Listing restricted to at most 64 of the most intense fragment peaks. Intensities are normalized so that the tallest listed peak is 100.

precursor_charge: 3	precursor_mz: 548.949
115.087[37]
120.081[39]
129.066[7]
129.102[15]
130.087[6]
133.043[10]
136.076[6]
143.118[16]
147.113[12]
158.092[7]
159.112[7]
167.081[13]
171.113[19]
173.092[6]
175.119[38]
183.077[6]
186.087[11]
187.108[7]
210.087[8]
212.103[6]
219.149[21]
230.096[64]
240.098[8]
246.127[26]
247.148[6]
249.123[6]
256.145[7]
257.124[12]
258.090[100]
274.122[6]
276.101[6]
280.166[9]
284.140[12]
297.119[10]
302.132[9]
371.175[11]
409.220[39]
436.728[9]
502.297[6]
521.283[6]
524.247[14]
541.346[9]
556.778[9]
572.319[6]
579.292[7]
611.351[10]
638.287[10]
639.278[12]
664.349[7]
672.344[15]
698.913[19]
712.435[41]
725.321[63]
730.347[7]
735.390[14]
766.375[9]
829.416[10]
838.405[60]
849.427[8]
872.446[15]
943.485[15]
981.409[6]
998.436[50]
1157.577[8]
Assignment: LGMSVDVAHASESTLK - secure, 99%
Modifications: none
Explained intensity: 18%
Backbone bonds with an ion: 9 of 15
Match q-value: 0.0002
Protein's organism: Myxococcus xanthus
Order not fixed by the main ion series: S4-V5, D6-V7, S11-L15
Peak assignments:
147.113 y1
664.349 y6
735.390 y7
872.446 y8
436.728 y8(2+)
943.485 y9
1157.577 y11
579.292 y11(2+)
672.344 y13(2+)
766.375 y15(2+)
171.113 b2
129.102 y1-H2O
130.087 y1-NH3
284.140 b3-H2O
371.175 b4-H2O
143.118 a2

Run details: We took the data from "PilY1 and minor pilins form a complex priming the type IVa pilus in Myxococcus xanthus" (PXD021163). This one is from Myxococcus xanthus DK 1622. Sample details: strain: DK1622 derivative. For digestion, trypsin was used. MS instrument: Q Exactive.